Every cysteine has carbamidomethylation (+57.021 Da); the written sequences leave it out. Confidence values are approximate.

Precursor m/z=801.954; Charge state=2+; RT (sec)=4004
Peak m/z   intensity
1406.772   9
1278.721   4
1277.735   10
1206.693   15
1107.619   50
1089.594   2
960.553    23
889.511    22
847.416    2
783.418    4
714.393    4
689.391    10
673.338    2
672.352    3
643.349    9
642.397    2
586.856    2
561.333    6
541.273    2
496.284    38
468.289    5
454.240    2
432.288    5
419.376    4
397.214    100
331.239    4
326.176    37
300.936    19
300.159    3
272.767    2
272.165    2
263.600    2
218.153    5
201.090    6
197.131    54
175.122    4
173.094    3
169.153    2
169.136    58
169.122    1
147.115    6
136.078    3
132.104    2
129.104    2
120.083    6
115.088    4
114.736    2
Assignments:
- immonium F, 120.083
- y1-H2O, 129.104
- y1, 147.115
- a2, 169.136
- int(EA-CO), 173.094
- b2, 197.131
- int(EA), 201.090
- y2, 218.153
- int(ASI), 272.165
- int(VEA), 300.159
- b3, 326.176
- y3, 331.239
- b4, 397.214
- y4, 432.288
- a5, 468.289
- b5, 496.284
- y5, 561.333
- b6, 643.349
- y6, 689.391
- b7, 714.393
- b8-H2O, 783.418
- y8, 889.511
- y9, 960.553
- y10, 1107.619
- y11, 1206.693
- y12, 1277.735
- y13, 1406.772
Sequence: (+26)-AVEAVFASIQETLAK (confidence 90%)
Share of listed intensity explained: 88% | Backbone bonds with an ion: 12 of 14 | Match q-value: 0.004 | From protein: HU family DNA-binding protein (hbs, A0A1D2JWY2) | Location: 25-39 | Observed mass: 1601.893 Da | Residues whose order the peaks leave open: A1-V2, S8-I9

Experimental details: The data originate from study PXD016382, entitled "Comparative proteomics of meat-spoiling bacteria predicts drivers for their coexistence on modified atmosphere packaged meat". Conditions of this sample: material: bacterial cells; medium: meat simulation medium; time: exponential growth phase. Cleavage enzyme: trypsin. The mass spectrometer used was Q Exactive HF-X, with HCD as the fragmentation method.